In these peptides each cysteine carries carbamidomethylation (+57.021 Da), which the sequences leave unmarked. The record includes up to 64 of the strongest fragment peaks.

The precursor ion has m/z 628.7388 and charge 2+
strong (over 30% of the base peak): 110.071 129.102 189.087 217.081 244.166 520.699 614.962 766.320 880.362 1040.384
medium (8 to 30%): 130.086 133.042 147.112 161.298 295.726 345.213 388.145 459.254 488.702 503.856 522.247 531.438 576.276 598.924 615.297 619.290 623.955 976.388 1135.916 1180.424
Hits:
* SECNM(+15.99)CNTPK (very strong)
Modified residues: oxidation on M5
Mass error: -0.1 ppm
Source protein: Zinc finger Ran-binding domain-containing protein 2 (ZRANB2, O95218)
Location: 83-92
Protein's organism: Homo sapiens
Order taken from the database: S1-E2
Explained peaks: 147.112 -> y1; 244.166 -> y2; 345.213 -> y3; 459.254 -> y4; 619.290 -> y5; 766.320 -> y6; 880.362 -> y7; 1040.384 -> y8; 520.699 -> y8^2; 217.081 -> b2; 129.102 -> y1-H2O; 130.086 -> y1-NH3; 976.388 -> y8-CH4SO; 488.702 -> y8-CH4SO^2; 189.087 -> a2; 133.042 -> imm. C(cam)

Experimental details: Source organism: Homo sapiens. The sample: fraction: 01. Protein cleavage by trypsin. Frag. method: HCD.